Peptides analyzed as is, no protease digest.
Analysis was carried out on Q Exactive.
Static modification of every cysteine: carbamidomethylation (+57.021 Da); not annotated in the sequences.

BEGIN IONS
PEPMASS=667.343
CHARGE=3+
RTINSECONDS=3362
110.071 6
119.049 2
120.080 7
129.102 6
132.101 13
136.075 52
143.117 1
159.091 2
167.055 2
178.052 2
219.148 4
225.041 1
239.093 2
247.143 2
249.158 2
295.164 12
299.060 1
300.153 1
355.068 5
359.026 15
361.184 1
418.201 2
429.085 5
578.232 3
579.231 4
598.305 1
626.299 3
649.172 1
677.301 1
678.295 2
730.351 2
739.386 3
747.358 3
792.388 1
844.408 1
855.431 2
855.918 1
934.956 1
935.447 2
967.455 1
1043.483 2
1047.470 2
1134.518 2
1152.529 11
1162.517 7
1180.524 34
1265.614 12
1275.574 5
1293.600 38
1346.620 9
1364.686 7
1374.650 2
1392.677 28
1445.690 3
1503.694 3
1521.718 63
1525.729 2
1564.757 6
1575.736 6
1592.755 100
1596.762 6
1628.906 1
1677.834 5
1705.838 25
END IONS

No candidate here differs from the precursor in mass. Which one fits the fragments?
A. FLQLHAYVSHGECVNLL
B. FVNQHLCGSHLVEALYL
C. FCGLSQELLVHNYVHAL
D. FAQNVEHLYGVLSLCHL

B, peptide FVNQHLCGSHLVEALYL. The matched b and y ions number 3 for A, 13 for B, 3 for C and 2 for D.

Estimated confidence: near certain
Annotation:
mz,ion
110.07,H immonium
120.08,F immonium
132.10,y1
136.08,Y immonium
219.15,a2
247.14,b2
295.16,y2
300.15,int(VEA)
361.18,b3
598.31,a5
626.30,b5
739.39,b6
934.96,b16 2+
1152.53,a10
1162.52,b10-H2O
1180.52,b10
1265.61,a11
1293.60,b11
1364.69,a12
1392.68,b12
1521.72,b13
1564.76,a14
1575.74,b14-NH3
1592.76,b14
1677.83,a15
1705.84,b15